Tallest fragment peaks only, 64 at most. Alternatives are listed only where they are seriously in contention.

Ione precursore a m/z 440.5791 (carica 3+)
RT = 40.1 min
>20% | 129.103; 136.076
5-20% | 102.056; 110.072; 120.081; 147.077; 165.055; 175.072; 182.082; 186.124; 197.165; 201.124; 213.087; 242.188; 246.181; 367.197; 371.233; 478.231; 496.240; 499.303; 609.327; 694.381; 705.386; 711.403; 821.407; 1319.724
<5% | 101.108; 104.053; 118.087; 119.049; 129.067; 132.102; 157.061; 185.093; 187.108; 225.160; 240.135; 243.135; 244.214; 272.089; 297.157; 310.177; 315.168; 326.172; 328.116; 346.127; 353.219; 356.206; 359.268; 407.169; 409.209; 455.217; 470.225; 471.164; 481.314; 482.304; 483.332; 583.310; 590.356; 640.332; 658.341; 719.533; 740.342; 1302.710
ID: KLKEPDIEGKY (prob. 98%)
Modified residues: none | Elemental formula: C60H98N14O19 | Precursor mass error: +1.7 ppm | Bonds covered: 7 of 10 | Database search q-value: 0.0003 | Source protein: Serine/threonine-protein kinase LMTK2 (LMTK2, Q8IWU2) | Protein positions: 1255-1265 | Precursor neutral mass: 1318.715 Da | Stretches of unproven order: K1-L2, K3-E4, P5-D6
Ion assignments: 101.108 -> a1 | 102.056 -> immonium E | 136.076 -> immonium Y | 147.077 -> y2-NH3(2+) | 182.082 -> y1 | 225.160 -> b2-NH3 | 242.188 -> b2 | 297.157 -> int(EGK-H2O) | 310.177 -> y2 | 315.168 -> int(EGK) | 326.172 -> int(PDI) | 353.219 -> int(LKE-H2O) | 356.206 -> b6(2+) | 367.197 -> y3 | 371.233 -> int(LKE) | 455.217 -> int(EPDI) | 470.225 -> int(KEPD) | 478.231 -> y4-H2O | 481.314 -> b4-H2O | 482.304 -> b4-NH3 | 496.240 -> y4 | 609.327 -> y5 | 640.332 -> int(PDIEGK) | 694.381 -> b6-NH3 | 711.403 -> b6 | 821.407 -> y7 | 1319.724 -> precursor

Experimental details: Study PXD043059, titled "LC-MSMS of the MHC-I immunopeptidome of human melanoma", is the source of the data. Sample species: Homo sapiens. Recorded for this sample: extract: MHC class I immunoprecipitated peptides. No protease step here; the peptides were measured undigested. The mass spectrometer was orbitrap.